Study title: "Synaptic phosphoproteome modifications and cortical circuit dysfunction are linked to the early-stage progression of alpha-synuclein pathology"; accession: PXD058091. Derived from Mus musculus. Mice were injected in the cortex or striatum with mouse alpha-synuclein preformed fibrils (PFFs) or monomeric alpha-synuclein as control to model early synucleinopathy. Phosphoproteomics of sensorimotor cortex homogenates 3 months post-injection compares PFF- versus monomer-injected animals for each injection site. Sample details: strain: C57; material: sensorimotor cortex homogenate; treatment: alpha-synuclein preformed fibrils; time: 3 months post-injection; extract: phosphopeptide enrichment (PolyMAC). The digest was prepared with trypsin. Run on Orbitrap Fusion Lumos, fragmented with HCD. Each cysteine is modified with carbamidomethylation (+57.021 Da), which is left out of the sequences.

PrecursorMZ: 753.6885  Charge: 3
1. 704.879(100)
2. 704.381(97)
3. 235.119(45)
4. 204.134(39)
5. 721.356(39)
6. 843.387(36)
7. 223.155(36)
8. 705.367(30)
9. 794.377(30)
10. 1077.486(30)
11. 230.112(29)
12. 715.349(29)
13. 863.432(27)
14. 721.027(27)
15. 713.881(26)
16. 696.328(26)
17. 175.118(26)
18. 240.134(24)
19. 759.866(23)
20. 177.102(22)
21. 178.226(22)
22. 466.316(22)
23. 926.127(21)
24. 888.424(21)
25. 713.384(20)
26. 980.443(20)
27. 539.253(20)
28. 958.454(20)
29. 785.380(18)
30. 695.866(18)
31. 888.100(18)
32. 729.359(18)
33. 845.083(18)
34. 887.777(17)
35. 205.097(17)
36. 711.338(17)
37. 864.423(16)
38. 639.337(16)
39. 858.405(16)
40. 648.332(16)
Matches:
- GFLQKS[+79.9663]PSKEPHFTDFEGK 98%
Elemental formula: C100H148N25O33P
Calculated mass: 2258.0409 Da
Share of listed intensity explained: 26%
From protein: Sodium-coupled neutral amino acid transporter 3 (Slc38a3, Q9DCP2)
Location: 46-64
Matched peaks:
ion	m/z
y2	204.134
prec-98^3+i	721.356
y7	843.387
y14-98^2	794.377
prec-98^3	721.027
y13^2	759.866
a2	177.102
y8	980.443
y9^2	539.253
b2	205.097
y12^2	711.338